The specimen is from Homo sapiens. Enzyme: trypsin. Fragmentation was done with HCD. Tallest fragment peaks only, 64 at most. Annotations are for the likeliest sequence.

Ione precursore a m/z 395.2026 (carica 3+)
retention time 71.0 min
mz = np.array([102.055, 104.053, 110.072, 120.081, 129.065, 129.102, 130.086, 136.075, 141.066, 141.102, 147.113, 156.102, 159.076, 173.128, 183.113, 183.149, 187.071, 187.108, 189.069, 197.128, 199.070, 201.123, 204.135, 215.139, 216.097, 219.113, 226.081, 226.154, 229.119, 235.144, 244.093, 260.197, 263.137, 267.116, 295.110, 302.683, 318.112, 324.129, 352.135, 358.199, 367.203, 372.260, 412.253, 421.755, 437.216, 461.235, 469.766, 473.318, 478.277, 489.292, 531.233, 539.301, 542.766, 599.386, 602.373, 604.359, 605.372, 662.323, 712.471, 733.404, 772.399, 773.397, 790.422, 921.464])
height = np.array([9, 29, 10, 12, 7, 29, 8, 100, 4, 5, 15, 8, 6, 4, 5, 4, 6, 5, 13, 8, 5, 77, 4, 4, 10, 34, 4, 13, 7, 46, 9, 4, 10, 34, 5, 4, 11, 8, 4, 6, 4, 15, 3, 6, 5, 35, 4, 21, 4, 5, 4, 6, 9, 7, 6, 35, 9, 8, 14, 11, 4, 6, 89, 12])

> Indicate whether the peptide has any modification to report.
None to report.

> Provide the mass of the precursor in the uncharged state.
The neutral mass is 1182.586 Da, from (m/z − 1.00728) × 3.

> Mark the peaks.
147.113	y1 +K
260.197	y2 +L
473.318	y4 +GR
604.359	y5 +M
302.683	y5^2
733.404	y6 +E
367.203	y6^2
790.422	y7 +G
921.464	y8 +M
461.235	y8^2
542.766	y9^2 +Y
263.137	b2 +VY
129.102	y1-18
130.086	y1-17
358.199	y6-18^2
773.397	y7-17
235.144	a2
159.076	internal GE-28
187.071	internal GE
189.069	internal MG
267.116	internal YM-28
295.110	internal YM
318.112	internal MGE
352.135	internal YMG
102.055	immonium E
104.053	immonium M
136.075	immonium Y

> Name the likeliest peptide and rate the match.
VYMGEMGRLK (prob. 99%)

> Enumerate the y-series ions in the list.
y1, y2, y4, y5, y6, y7, y8 and y9.

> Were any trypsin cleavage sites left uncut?
Yes, 1; the enzyme did not cut after R8.

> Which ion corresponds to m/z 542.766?
The peak at m/z 542.766 comes from y9^2, that is, the last 9 residues (YMGEMGRLK), charge 2+.